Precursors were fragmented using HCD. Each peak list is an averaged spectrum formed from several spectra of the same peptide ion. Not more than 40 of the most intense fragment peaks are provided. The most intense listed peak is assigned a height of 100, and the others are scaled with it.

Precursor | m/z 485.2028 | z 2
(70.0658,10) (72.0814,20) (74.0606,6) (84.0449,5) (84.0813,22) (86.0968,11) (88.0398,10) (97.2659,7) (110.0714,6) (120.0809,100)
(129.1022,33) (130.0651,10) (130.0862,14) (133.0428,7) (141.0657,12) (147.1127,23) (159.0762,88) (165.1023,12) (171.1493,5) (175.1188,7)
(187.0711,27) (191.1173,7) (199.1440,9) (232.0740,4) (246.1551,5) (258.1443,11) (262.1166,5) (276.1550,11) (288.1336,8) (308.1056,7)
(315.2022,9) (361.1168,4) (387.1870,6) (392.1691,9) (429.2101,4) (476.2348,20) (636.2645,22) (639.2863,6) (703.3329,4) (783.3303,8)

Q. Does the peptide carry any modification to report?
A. Yes, the peptide has carbamidomethylation on C4.

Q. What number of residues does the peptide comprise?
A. 8 residues.

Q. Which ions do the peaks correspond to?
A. y1 147.1127 | y2 276.1550 | y4 476.2348 | y5 636.2645 | y6 783.3303 | y6^2 392.1691 | b2 187.0711 | y1-H2O 129.1022 | y1-NH3 130.0862 | y2-H2O 258.1443 | y3-H2O 387.1870 | a1 88.0398 | a2 159.0762 | int C(+57.02)A 232.0740 | int FC(+57.02) 308.1056 | int C(+57.02)AE 361.1168 | imm(E-H2O) 84.0449 | imm(K-NH3) 84.0813 | imm(F) 120.0809 | imm(C(cam)) 133.0428

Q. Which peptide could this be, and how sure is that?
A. DAFC(+57.02)AEEK, probability 99%

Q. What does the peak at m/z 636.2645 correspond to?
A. m/z 636.2645 is labelled y5, which refers to the last 5 residues (CAEEK), charge 1+.

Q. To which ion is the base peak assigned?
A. The ion observed at m/z 120.0809 is imm(F). It represents the immonium ion of phenylalanine.